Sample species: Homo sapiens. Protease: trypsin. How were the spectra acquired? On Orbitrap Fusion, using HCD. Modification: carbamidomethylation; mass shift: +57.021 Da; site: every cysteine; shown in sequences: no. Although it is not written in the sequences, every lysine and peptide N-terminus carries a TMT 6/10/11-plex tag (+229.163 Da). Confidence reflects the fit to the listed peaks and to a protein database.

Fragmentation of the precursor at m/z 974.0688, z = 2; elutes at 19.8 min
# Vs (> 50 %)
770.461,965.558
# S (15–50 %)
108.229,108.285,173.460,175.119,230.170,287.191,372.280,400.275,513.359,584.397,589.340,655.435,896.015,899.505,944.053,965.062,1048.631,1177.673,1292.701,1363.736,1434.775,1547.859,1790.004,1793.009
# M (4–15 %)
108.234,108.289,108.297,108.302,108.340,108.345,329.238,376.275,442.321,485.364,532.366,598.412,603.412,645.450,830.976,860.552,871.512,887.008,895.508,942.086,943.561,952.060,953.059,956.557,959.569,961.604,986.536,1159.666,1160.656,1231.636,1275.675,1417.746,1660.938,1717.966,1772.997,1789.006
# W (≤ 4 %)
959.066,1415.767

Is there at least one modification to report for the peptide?
No, nothing to report.

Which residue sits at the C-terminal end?
R, that is, arginine.

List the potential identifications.
GILAADESTGSIAKR [0.99]

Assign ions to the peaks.
m/z 175.119: y1+
m/z 603.412: y3+
m/z 860.552: y6+
m/z 961.604: y7+
m/z 1048.631: y8+
m/z 1177.673: y9+
m/z 589.340: y9++
m/z 1292.701: y10+
m/z 1363.736: y11+
m/z 1434.775: y12+
m/z 1547.859: y13+
m/z 1660.938: y14+
m/z 830.976: y14++
m/z 287.191: b1+
m/z 400.275: b2+
m/z 513.359: b3+
m/z 584.397: b4+
m/z 655.435: b5+
m/z 770.461: b6+
m/z 899.505: b7+
m/z 986.536: b8+
m/z 1231.636: b11+
m/z 1415.767: b13+
m/z 887.008: b14++
m/z 1159.666: y9-H2O+
m/z 1160.656: y9-NH3+
m/z 1275.675: y10-NH3+
m/z 1417.746: y12-NH3+
m/z 372.280: a2+
m/z 485.364: a3+
m/z 871.512: a7+
m/z 965.062: precursor-H2O++
m/z 965.558: precursor-NH3++
m/z 230.170: intact tag